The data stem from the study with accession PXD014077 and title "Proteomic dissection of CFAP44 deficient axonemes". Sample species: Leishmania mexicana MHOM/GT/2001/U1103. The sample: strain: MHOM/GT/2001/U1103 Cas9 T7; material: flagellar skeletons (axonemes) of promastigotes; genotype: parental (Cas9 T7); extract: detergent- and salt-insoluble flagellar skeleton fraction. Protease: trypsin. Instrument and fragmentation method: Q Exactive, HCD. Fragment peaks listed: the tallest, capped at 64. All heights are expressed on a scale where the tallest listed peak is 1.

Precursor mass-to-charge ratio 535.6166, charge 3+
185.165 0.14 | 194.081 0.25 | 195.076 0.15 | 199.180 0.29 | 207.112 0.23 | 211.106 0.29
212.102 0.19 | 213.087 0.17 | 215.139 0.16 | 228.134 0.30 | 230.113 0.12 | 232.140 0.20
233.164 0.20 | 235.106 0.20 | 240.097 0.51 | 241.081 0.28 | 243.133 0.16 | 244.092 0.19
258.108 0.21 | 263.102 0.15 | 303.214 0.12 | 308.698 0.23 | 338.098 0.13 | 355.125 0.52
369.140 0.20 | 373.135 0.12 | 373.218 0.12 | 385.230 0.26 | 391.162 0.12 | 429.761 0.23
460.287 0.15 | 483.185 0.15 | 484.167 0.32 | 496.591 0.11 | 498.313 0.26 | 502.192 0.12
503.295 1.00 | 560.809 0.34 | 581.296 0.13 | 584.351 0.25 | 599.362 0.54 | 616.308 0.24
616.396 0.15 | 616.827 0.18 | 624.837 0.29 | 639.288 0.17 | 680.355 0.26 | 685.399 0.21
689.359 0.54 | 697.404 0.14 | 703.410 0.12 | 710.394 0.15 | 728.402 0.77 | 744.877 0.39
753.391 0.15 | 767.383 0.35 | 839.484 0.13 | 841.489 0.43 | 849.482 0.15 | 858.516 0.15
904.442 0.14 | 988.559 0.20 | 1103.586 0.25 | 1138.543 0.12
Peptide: VQEQDFLETLARR
Probability: 99%
Monoisotopic mass: 1603.8318 Da
Backbone bonds with an ion: 8 of 12
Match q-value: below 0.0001
Taxon: Leishmania mexicana
Neutral mass: 1603.828 Da
Order not fixed by the main ion series: T9-R13
Ions assigned:
185.165 0.14 "?" | 194.081 0.25 "?" | 195.076 0.15 "?" | 199.180 0.29 "?" | 207.112 0.23 "?" | 211.106 0.29 "b2-NH3"
212.102 0.19 "?" | 213.087 0.17 "?" | 215.139 0.16 "int(TL)" | 228.134 0.30 "b2" | 230.113 0.12 "int(QE-CO)" | 232.140 0.20 "?"
233.164 0.20 "?" | 235.106 0.20 "int(DF-CO)" | 240.097 0.51 "int(QE-H2O)" | 241.081 0.28 "?" | 243.133 0.16 "int(LE)" | 244.092 0.19 "int(QD)"
258.108 0.21 "int(QE)" | 263.102 0.15 "int(DF)" | 303.214 0.12 "?" | 308.698 0.23 "y5++" | 338.098 0.13 "?" | 355.125 0.52 "int(EQD-H2O)"
369.140 0.20 "?" | 373.135 0.12 "int(EQD)" | 373.218 0.12 "y6++" | 385.230 0.26 "y3-NH3" | 391.162 0.12 "int(QDF)" | 429.761 0.23 "y7++"
460.287 0.15 "?" | 483.185 0.15 "?" | 484.167 0.32 "?" | 496.591 0.11 "?" | 498.313 0.26 "y4-NH3" | 502.192 0.12 "?"
503.295 1.00 "y8++" | 560.809 0.34 "y9++" | 581.296 0.13 "?" | 584.351 0.25 "?" | 599.362 0.54 "y5-NH3" | 616.308 0.24 "?"
616.396 0.15 "?" | 616.827 0.18 "?" | 624.837 0.29 "y10++" | 639.288 0.17 "?" | 680.355 0.26 "y11-H2O++" | 685.399 0.21 "?"
689.359 0.54 "y11++" | 697.404 0.14 "?" | 703.410 0.12 "?" | 710.394 0.15 "?" | 728.402 0.77 "y6-NH3" | 744.877 0.39 "y12-NH3++"
753.391 0.15 "y12++" | 767.383 0.35 "?" | 839.484 0.13 "?" | 841.489 0.43 "y7-NH3" | 849.482 0.15 "?" | 858.516 0.15 "y7"
904.442 0.14 "?" | 988.559 0.20 "y8-NH3" | 1103.586 0.25 "y9-NH3" | 1138.543 0.12 "?"